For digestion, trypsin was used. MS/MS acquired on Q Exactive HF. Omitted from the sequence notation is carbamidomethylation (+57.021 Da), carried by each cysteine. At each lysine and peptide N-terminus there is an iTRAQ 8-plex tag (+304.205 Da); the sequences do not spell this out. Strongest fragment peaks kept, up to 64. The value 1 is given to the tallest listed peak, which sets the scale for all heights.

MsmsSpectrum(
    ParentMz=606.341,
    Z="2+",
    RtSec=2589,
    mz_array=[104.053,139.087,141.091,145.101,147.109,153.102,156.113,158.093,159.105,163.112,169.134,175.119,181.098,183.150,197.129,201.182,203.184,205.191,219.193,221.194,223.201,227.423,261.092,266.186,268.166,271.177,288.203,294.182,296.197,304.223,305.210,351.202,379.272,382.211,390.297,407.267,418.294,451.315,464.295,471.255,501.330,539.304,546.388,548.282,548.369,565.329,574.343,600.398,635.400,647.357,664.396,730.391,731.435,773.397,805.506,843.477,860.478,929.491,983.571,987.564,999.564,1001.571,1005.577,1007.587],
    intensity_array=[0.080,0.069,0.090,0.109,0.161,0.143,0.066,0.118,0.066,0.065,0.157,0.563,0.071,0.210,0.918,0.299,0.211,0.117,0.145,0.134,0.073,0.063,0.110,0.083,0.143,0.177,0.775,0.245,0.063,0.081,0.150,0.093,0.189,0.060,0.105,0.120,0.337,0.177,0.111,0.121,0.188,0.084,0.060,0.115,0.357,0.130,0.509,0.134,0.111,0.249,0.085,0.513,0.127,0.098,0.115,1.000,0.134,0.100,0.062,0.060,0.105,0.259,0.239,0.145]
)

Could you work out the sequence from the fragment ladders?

Since the precursor at m/z 606.341 has charge 2+, its neutral mass is 1210.667 Da.

y ions read from the C-terminal end; the starting point is water plus a proton (19.018):
y1 175.119: +156.101 = R
y2 288.203: +113.084 = L/I
y4 548.282: +260.079 = a gap that may be E + M (this step gives no order)
y5 647.357: +99.075 = V
Delta (MH+ - last y): 564.32 = a gap that may be L/I + M(+15.99), or P + Y, after taking off the terminal +304.21 (this step gives no order)

We read the b series from the N-terminus, starting from a proton (1.007):
b1 418.294: +417.287 = L/I with the terminal +304.21
b2 565.329: +147.035 = M(+15.99)
b3 664.396: +99.067 = V

Combined: LM(ox)V[260.079 Da]LR. These steps give only the mass of each gap. Any L could be I.

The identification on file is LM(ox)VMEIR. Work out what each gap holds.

ME accounts for the 260.079 gap (calc. 260.083).
Peptide mass: 1210.672 Da (calculated).

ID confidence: secure
Fragment ions: 104.053 Imm-M | 158.093 y(1)-NH3 | 175.119 y(1) | 271.177 y(2)-NH3 | 288.203 y(2) | 305.210 intact tag | 390.297 a(1) | 418.294 b(1) | 501.330 b(2)-CH4SO | 548.282 y(4) | 565.329 b(2) | 574.343 parent-CH4SO²⁺ | 600.398 b(3)-CH4SO | 647.357 y(5) | 664.396 b(3) | 730.391 y(6)-CH4SO | 731.435 b(4)-CH4SO | 860.478 b(5)-CH4SO